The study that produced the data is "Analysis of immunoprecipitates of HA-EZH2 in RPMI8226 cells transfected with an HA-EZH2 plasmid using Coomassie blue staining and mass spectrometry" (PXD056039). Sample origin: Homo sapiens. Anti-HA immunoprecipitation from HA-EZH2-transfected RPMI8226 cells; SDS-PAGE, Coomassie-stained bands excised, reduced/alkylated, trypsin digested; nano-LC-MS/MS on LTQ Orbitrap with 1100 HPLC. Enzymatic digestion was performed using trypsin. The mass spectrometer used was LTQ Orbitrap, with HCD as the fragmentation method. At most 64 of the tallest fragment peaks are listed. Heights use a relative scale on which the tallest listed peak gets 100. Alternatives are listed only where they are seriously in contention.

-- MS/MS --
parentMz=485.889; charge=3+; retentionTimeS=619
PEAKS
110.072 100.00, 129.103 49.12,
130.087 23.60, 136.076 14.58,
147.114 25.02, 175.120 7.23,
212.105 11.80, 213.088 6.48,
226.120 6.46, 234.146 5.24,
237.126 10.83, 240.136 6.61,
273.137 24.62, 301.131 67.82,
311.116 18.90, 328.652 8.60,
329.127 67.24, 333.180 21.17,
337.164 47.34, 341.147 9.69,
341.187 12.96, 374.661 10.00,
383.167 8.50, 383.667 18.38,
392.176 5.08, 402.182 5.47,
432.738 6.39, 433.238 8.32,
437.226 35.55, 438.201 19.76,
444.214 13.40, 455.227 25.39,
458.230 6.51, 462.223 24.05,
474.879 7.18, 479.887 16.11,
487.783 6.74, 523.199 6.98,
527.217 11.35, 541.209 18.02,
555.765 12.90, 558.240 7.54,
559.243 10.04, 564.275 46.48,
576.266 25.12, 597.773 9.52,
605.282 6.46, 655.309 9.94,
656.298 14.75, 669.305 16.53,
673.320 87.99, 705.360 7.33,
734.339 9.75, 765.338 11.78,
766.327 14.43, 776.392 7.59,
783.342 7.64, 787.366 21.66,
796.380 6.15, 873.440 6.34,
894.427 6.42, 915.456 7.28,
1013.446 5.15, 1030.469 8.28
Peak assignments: 147.114: y1+ +K, 333.180: y3+ +GE, 462.223: y4+ +E, 576.266: y5+ +N, 673.320: y6+ +P, 337.164: y6++, 787.366: y7+ +N, 915.456: y8+ +K, 458.230: y8++, 564.275: y10++ +PD, 329.127: b2+ +[+27.9949]-YH, 541.209: b4+ +PD, 669.305: b5+ +K, 783.342: b6+ +N, 392.176: b6++, 129.103: y1-H2O+, 130.087: y1-NH3+, 444.214: y4-H2O+, 559.243: y5-NH3+, 655.309: y6-H2O+, 656.298: y6-NH3+, 328.652: y6-NH3++, 555.765: y10-NH3++, 311.116: b2-H2O+, 523.199: b4-H2O+, 765.338: b6-H2O+, 766.327: b6-NH3+, 383.667: b6-NH3++, 301.131: a2+, 479.887: prec-H2O+++, 212.105: internal NP, 213.088: internal PD, 341.147: internal PNE, 341.187: internal PDK, 455.227: internal PDKN, 527.217: internal PNEGE, 110.072: Imm-H, 136.076: Imm-Y
Sequence: [+27.9949]-YHPDKNPNEGEK
P(correct): 90%
Formula: C62H90N18O23
Theoretical neutral mass: 1454.6426 Da
Species: Homo sapiens
Measured neutral mass: 1454.645 Da